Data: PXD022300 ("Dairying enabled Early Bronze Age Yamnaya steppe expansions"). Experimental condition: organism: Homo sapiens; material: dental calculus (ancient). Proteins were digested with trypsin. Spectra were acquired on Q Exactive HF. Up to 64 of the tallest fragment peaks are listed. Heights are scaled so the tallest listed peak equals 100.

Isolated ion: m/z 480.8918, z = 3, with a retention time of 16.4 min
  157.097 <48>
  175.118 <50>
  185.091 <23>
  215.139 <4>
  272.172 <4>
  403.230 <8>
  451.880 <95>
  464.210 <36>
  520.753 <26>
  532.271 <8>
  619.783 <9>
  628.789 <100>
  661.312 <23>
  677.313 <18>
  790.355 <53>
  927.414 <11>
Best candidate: SPSQ(deam)LHEEQ(deam)VER, 98%
Molecular formula: C59H93N17O25
Explained intensity: 99%
Order taken from the database: S3-Q4, V10-E11
Annotation:
  157.097 <48> [a2]
  175.118 <50> [y1]
  185.091 <23> [b2]
  215.139 <4> [unknown]
  272.172 <4> [unknown]
  403.230 <8> [y3]
  451.880 <95> [y11(3+)]
  464.210 <36> [y7(2+)]
  520.753 <26> [y8(2+)]
  532.271 <8> [y4]
  619.783 <9> [y10-H2O(2+)]
  628.789 <100> [y10(2+)]
  661.312 <23> [y5]
  677.313 <18> [y11(2+)]
  790.355 <53> [y6]
  927.414 <11> [y7]